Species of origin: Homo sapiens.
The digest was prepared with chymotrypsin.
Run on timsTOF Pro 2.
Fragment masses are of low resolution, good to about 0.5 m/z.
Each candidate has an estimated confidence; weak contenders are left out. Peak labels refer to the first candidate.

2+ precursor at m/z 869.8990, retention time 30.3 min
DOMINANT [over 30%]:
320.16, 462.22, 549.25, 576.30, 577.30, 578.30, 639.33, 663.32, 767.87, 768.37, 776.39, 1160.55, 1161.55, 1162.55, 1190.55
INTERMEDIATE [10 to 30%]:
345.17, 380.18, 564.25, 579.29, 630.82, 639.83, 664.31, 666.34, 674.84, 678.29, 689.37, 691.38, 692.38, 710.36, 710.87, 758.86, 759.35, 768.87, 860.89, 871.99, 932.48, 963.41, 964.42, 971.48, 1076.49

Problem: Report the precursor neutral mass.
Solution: 1737.783 Da, i.e. (m/z − 1.00728) × 2.

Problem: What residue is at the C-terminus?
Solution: Tryptophan [W].

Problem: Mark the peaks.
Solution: y2 +DW (320.16); y4 +AA (462.22); y5 +S (549.25); y6 +E (678.29); y8 +RE (963.41); y9 +I (1076.49); b5 (564.25); b6 +V (663.32); b7 +I (776.39); b8 +R (932.48); b10 +EE (1190.55); b11^2 +S (639.33); b12^2 +A (674.84); b13^2 +A (710.36); b14^2 +D (767.87); p-H2O^2 (860.89); b6 M+1 (664.31); y8 M+1 (964.42)

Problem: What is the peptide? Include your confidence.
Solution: AAYEEVIREESAADW [high, 99%]

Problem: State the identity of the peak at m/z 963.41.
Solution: The signal at m/z 963.41 is annotated y8: the last 8 residues (REESAADW), charge 1+.

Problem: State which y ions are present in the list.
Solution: y2, y4, y5, y6, y8 and y9.

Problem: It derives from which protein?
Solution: Drebrin (DBN1, Q16643), residues 15 to 29.